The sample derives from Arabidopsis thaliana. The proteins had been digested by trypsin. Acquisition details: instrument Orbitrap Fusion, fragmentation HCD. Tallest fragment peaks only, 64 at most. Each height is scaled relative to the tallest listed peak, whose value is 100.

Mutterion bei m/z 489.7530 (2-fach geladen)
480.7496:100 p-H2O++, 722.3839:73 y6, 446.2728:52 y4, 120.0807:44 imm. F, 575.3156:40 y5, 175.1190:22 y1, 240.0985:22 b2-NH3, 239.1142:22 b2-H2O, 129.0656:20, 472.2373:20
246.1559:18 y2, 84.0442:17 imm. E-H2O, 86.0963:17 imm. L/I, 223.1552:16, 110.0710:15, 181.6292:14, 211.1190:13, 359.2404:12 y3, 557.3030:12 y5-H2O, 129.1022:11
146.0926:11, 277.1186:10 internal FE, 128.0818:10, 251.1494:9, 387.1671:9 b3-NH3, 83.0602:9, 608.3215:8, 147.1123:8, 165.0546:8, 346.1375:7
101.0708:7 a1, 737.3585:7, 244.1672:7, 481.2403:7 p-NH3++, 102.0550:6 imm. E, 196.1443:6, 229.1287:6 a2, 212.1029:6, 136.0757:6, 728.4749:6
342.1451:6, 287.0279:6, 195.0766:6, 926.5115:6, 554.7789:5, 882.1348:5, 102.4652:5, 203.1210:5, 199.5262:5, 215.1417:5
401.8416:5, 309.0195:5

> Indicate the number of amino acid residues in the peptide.
Residue count: 8.

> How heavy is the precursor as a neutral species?
In daltons, 977.491, from (m/z − 1.00728) × 2.

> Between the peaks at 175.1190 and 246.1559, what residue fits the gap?
The gap amounts to 71.0369; the matching residue is alanine (A) at residue mass 71.0371.

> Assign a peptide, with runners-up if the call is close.
* QQFESIAR (0.99)

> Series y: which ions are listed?
y1, y2, y3, y4, y5 and y6.